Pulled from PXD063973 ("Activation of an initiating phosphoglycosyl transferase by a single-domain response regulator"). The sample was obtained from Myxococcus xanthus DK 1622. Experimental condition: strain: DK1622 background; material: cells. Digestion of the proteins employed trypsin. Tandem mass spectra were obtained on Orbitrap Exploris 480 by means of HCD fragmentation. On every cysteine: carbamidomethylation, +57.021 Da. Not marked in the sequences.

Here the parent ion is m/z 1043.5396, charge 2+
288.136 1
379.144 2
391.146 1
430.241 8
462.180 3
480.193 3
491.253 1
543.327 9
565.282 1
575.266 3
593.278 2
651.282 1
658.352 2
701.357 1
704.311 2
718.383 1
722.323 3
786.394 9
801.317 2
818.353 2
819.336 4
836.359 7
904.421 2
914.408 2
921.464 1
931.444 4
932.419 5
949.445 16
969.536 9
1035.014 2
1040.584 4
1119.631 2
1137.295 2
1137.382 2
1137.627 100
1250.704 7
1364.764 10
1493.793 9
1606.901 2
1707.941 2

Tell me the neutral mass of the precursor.
The expression (m/z − 1.00728) × 2 evaluates to 2085.065 Da.

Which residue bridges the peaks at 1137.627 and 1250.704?
A residue mass of 113.084, that of leucine or isoleucine (L/I), matches the observed gap of 113.077.

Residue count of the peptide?
Its length is 19 residues.

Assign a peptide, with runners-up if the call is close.
ACFTLENIPAPTLDLPGTR
Reliability: very strong
Also possible: none in contention

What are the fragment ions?
1137.627  y11
949.445  b8
1364.764  y13
969.536  y9
543.327  y5
1493.793  y14
430.241  y4
836.359  b7
1250.704  y12
932.419  b8-NH3
819.336  b7-NH3
931.444  b8-H2O
1040.584  y10
722.323  b6
575.266  b5-H2O
462.180  b4-H2O
480.193  b4
818.353  b7-H2O
1707.941  y16
1606.901  y15
704.311  b6-H2O
658.352  y6
1119.631  y11-H2O
593.278  b5
379.144  b3
1035.014  p-NH3^2
491.253  internal FTLE
565.282  a5

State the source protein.
Non-ribosomal peptide synthase MxaA (MXAN_4525, Q1D3T0), residues 421 to 439.

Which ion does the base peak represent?
The ion at m/z 1137.627 is y11, corresponding to the last 11 residues (PAPTLDLPGTR), charge 1+.

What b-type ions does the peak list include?
b3, b4, b5, b6, b7 and b8.

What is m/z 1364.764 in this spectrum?
Ion: y13. m/z: 1364.764. Corresponds to the last 13 residues (NIPAPTLDLPGTR), charge 1+.